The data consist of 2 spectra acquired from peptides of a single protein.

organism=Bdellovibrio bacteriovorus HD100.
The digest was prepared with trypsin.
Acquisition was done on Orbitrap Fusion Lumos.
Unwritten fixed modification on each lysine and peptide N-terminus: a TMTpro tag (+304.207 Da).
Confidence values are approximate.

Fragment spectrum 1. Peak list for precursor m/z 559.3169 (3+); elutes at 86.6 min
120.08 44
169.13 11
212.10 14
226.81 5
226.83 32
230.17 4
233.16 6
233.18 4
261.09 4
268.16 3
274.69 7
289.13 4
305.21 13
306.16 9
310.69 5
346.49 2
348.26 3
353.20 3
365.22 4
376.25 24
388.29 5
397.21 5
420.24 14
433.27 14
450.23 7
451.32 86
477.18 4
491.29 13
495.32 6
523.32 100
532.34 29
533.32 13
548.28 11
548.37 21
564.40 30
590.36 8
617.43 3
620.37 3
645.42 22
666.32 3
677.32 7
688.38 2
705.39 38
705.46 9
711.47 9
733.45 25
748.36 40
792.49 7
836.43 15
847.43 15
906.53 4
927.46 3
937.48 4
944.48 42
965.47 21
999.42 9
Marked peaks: 451.32 -> y1, 564.40 -> y2, 711.47 -> y3, 491.29 -> b1, 590.36 -> b2, 705.39 -> b3, 836.43 -> b4, 965.47 -> b5, 937.48 -> a5, 120.08 -> imm(F), 305.21 -> cleaved tag
Peptide matches:
1) WVDMEFIK | near certain, 99%

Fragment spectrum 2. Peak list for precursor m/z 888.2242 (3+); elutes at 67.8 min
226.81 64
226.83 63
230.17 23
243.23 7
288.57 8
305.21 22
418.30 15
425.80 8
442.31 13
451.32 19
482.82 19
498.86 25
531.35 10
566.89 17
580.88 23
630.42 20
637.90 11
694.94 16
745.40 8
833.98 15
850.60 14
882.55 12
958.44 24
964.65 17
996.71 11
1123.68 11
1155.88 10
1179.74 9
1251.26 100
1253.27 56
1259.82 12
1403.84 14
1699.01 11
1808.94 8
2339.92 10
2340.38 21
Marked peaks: 451.32 -> y1, 442.31 -> y2++, 996.71 -> y3, 498.86 -> y3++, 637.90 -> y5++, 1403.84 -> y6, 1699.01 -> y9, 418.30 -> b1, 850.60 -> b2, 425.80 -> b2++, 964.65 -> b3, 482.82 -> b3++, 531.35 -> b4++, 580.88 -> b5++, 1259.82 -> b6, 630.42 -> b6++, 694.94 -> b7++, 833.98 -> b9++, 882.55 -> p-NH3+++, 305.21 -> cleaved tag
Peptide matches:
1) IKNPVVEYDLKK | near certain, 99%

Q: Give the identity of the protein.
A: Uncharacterized protein (Bd0498, Q6MQH0).

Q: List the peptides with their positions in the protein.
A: IKNPVVEYDLKK (65-76), WVDMEFIK (541-548).

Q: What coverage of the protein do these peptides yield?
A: 3% of the sequence (20 out of 614 residues).